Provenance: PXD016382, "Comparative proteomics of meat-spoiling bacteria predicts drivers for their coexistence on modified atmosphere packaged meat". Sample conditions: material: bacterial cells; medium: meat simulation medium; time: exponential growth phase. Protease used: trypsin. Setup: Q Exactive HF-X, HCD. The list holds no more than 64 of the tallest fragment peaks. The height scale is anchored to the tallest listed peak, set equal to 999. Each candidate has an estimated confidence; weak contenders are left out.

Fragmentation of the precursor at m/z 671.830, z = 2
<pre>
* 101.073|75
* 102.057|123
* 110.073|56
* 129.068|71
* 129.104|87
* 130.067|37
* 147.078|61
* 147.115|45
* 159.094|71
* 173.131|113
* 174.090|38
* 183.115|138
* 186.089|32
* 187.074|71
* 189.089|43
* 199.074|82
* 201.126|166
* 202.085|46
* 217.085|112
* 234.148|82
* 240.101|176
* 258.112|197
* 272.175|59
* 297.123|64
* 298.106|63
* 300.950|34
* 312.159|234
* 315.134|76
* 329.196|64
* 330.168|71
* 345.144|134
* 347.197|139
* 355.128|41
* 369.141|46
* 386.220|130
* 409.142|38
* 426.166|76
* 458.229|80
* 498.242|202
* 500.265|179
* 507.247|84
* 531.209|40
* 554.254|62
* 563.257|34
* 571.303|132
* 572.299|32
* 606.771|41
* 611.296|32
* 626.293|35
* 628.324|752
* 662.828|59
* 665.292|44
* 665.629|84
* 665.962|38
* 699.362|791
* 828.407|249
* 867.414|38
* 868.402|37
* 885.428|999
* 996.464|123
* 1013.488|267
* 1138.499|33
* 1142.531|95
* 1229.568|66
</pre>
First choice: LSEQGEAGANGGPR
Confidence in the match: 0.99
Molecular formula: C53H87N19O22 | Share of listed intensity explained: 83% | Cleavages seen: 12 of 13 | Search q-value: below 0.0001 | Measured neutral mass: 1341.645 Da
Matched peaks: [(272.175, "y2"), (329.196, "y3"), (386.220, "y4"), (500.265, "y5"), (571.303, "y6"), (628.324, "y7"), (699.362, "y8"), (828.407, "y9"), (885.428, "y10"), (1013.488, "y11"), (507.247, "y11++"), (1142.531, "y12"), (1229.568, "y13"), (201.126, "b2"), (330.168, "b3"), (458.229, "b4"), (611.296, "y7-NH3"), (867.414, "y10-H2O"), (868.402, "y10-NH3"), (996.464, "y11-NH3"), (498.242, "y11-H2O++"), (563.257, "y12-NH3++"), (606.771, "y13-NH3++"), (183.115, "b2-H2O"), (312.159, "b3-H2O"), (173.131, "a2"), (662.828, "p-H2O++"), (129.068, "internal AG"), (186.089, "internal QG"), (187.074, "internal GE"), (189.089, "internal SE-CO"), (199.074, "internal SE-H2O"), (217.085, "internal SE"), (240.101, "internal EQ-H2O"), (258.112, "internal EQ"), (297.123, "internal EQG-H2O"), (315.134, "internal EQG"), (345.144, "internal SEQ"), (101.073, "imm(Q)"), (102.057, "imm(E)")]